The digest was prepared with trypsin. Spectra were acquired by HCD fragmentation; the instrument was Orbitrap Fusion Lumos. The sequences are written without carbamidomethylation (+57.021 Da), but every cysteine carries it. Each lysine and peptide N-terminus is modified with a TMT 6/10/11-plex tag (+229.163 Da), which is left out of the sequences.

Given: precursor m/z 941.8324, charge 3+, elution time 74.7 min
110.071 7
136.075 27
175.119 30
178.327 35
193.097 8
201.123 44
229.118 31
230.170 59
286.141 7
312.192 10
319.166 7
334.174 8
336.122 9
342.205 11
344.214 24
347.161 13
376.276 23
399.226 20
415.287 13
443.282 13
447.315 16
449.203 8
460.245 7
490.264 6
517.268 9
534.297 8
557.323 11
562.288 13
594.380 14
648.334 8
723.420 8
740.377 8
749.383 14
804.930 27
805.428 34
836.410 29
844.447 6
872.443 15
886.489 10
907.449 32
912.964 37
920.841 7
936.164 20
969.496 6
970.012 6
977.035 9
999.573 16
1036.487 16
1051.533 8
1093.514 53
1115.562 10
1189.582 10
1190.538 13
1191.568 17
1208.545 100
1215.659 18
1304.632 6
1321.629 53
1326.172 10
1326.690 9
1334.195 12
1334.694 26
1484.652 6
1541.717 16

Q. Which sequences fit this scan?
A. NVNWEYKTDTDLYEFAK
Chance of being right: 99%
Other possibilities: none

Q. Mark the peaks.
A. imm Y (136.075) | intact tag (230.170) | b1 (344.214) | y1 (376.276) | a2 (415.287) | b2 (443.282) | y2 (447.315) | b3 (557.323) | y3 (594.380) | y4 (723.420) | b9++ (804.930) | b9++ 13C (805.428) | a5 (844.447) | b5 (872.443) | y5 (886.489) | b11++ (912.964) | parent-NH3+++ (936.164) | b12++ (969.496) | y6 (999.573) | b14++ (1115.562) | y8 (1215.659)

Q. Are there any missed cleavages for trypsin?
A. The missed-cleavage count is 1, with no cut after K7.

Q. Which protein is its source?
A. Peptidylprolyl isomerase domain and WD repeat-containing protein 1 (PPWD1, Q96BP3), residues 262 to 278.